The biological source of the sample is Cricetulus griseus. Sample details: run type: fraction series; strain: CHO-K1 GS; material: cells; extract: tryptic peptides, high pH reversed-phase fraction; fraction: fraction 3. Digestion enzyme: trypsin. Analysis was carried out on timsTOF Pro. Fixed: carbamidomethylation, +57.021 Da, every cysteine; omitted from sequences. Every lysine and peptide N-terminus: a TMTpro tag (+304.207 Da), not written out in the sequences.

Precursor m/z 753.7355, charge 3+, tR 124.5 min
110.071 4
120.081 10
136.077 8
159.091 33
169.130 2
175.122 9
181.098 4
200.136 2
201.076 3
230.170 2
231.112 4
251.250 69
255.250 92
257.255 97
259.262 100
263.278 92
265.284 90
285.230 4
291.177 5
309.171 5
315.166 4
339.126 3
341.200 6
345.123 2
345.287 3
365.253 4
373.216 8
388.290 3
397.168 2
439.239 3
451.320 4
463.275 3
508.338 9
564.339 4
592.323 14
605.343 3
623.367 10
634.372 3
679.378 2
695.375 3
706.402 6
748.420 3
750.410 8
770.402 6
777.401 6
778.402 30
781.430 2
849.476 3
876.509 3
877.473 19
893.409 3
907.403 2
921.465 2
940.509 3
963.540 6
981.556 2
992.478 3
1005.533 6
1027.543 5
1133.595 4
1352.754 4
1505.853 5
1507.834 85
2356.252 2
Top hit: ASEWVQQVSGLM[Oxidation]DGK
Est. probability: 99%
Elemental formula: C86[13C]14H161N21[15N]4O31S
Monoisotopic mass: 2258.1862 Da
Precursor error: -0.7 ppm
Bonds covered: 12 of 14
Source protein: Alanine--tRNA ligase (Aars1, G3IG23)
Residues: 916-930
Precursor neutral mass: 2258.185 Da
Peak identities:
159.091  imm W
451.320  y1
463.275  b2
508.338  y2
564.339  a3
592.323  b3
623.367  y3
706.402  y4-CH4SO
750.410  a4
770.402  y4
778.402  b4
849.476  a5
876.509  y6-CH4SO
877.473  b5
940.509  y6
963.540  y7-CH4SO
1005.533  b6
1027.543  y7
1133.595  b7